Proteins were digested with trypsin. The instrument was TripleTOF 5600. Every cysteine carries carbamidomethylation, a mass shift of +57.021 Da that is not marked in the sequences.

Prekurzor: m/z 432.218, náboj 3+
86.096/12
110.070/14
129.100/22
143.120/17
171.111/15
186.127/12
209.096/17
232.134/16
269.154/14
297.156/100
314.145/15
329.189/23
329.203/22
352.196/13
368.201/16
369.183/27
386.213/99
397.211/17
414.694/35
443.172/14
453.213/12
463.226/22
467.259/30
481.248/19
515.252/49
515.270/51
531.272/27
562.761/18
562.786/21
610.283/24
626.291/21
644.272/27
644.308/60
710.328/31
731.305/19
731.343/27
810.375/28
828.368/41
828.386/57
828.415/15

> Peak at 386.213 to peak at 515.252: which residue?
Observed 129.039, residue mass 129.043, matched to glutamate (E).

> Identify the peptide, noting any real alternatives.
VAPAQPSEEGPGR, probability 99%

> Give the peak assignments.
143.120 a2 | 171.111 b2 | 297.156 int(PAQ) | 314.145 y6-NH3²⁺ | 329.189 y3 | 368.201 y4-H2O | 369.183 y4-NH3 | 386.213 y4 | 414.694 y8²⁺ | 443.172 int(PSEE) | 467.259 b5 | 515.252 y5 | 562.761 y11²⁺ | 610.283 int(PAQPSE) | 626.291 y6-H2O | 644.308 y6 | 731.343 y7 | 810.375 y8-H2O | 828.386 y8

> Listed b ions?
b2 and b5.

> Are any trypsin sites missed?
The peptide contains none.